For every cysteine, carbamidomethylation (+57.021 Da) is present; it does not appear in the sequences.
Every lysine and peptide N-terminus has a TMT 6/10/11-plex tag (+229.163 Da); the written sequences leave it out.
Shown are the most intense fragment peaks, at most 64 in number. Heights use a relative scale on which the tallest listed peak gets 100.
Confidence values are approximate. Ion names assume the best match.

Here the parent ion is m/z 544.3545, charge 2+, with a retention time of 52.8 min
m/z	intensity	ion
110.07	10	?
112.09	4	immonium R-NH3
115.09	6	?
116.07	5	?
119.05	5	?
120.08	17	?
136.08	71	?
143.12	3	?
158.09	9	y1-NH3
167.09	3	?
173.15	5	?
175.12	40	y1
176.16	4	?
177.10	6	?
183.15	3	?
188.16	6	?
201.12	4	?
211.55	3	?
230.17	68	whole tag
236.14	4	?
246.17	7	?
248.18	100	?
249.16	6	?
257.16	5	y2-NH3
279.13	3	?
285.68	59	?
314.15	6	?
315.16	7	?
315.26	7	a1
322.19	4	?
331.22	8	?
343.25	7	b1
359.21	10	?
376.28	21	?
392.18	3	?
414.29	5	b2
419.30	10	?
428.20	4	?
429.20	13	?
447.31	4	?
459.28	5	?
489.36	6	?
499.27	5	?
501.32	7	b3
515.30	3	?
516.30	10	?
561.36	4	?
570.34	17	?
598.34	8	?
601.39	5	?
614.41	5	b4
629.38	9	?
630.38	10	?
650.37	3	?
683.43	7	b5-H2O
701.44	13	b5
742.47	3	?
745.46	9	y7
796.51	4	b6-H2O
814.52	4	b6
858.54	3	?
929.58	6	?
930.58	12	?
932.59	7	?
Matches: {"IASISLVR": "confident, 99%"}
Molecular formula: C46[13C]4H91N12[15N]O13
Calculated monoisotopic mass: 1086.6964 Da
Mass error: -1.8 ppm
Share of listed intensity explained: 26%
Protein: Cell division protein Ftn2 (Synpcc7942_1943, Q93AK0)
Protein positions: 624-631
Species: Synechococcus elongatus
Residues the ladder does not order: none

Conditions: The sample comes from Synechococcus elongatus PCC 7942 = FACHB-805. Conditions of this sample: strain: PCC 7942. Peptides were produced with trypsin as the protease. The experiment used Q Exactive HF as its mass spectrometer.